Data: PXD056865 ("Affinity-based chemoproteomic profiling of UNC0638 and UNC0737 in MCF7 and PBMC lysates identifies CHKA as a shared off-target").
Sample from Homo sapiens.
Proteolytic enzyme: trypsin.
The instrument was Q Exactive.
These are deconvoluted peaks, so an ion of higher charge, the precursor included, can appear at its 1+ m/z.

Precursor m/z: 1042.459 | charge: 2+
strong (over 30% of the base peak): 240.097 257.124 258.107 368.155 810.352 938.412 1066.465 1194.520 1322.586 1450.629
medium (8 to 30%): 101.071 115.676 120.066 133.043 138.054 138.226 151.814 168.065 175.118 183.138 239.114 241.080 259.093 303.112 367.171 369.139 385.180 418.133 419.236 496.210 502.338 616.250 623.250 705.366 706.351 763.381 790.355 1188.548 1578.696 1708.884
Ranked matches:
1. AAC(+57.02)EQLHQQQQQQQEET (prob. 99%)
Chemical formula: C82H130N28O34S; Calculated monoisotopic mass: 2082.9025 Da; Matched intensity: 68%; Source protein: Transcriptional activator protein Pur-alpha (PURA, Q00577); Protein's organism: Homo sapiens; Precursor neutral mass: 2082.903 Da; Order not fixed by the main ion series: A1-C3, E4-H7, Q14-E16
Peak identities:
- Imm-Q, 101.07
- y1, 120.07
- Imm-C(cam), 133.04
- internal-EQ-18, 240.10
- internal-EE-18, 241.08
- internal-QQ, 257.12
- internal-EQ, 258.11
- internal-EE, 259.09
- b3, 303.11
- internal-QQQ, 385.18
- y5-18, 616.25
- b7, 810.35
- b8, 938.41
- b9, 1066.47
- b10, 1194.52
- b11, 1322.59
- b12, 1450.63
- b13, 1578.70